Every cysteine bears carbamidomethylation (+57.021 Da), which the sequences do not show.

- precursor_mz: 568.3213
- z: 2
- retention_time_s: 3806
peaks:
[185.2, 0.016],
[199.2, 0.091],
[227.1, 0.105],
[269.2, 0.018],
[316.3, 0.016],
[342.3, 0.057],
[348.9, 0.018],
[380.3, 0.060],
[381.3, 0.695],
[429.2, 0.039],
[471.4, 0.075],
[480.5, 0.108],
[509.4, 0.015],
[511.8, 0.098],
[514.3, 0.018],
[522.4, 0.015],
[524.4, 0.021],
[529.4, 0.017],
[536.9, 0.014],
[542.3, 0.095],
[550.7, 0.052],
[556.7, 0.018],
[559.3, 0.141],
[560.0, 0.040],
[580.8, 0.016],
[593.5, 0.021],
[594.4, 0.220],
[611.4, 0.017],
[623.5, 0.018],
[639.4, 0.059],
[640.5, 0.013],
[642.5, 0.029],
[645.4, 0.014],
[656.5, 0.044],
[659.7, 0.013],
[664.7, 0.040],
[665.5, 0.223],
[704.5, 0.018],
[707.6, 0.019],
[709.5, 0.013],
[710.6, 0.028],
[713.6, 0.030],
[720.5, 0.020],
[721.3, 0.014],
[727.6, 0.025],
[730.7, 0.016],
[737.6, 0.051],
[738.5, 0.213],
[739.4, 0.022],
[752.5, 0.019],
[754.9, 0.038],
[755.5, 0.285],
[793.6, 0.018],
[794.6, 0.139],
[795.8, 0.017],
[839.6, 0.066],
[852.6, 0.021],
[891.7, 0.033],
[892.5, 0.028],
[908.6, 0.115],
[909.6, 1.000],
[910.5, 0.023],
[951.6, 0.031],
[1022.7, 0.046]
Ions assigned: 381.3 y3+, 480.5 y4+, 594.4 y5+, 665.5 y6+, 794.6 y7+, 909.6 y8+, 1022.7 y9+, 511.8 y9++, 227.1 b2+, 342.3 b3+, 471.4 b4+, 542.3 b5+, 656.5 b6+, 755.5 b7+, 852.6 b8+, 951.6 b9+, 524.4 b5-H2O+, 639.4 b6-NH3+, 737.6 b7-H2O+, 738.5 b7-NH3+, 199.2 a2+, 727.6 a7+, 559.3 precursor-H2O++, 640.5 b6-NH3+ isotope, 739.4 b7-NH3+ isotope, 910.5 y8+ isotope
Assignment: ILDEANVPVR[Label:13C(6)15N(4)], very strong
PTMs: a heavy SILAC label on R10
Precursor mass error: +0.7 ppm
Explained intensity: 79%
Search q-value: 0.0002
Protein: Bifunctional purine biosynthesis protein PurH (purH, A6QFT1)
Protein positions: 37-46
Precursor neutral mass: 1134.628 Da
Order not shown by the fragments: none

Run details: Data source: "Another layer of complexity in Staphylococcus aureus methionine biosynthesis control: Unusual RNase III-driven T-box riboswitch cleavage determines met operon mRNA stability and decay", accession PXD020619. Source organism: Staphylococcus aureus subsp. aureus str. Newman. enzyme=trypsin. Peptide fragmentation: CID. Fragment m/z values are accurate only to about 0.5.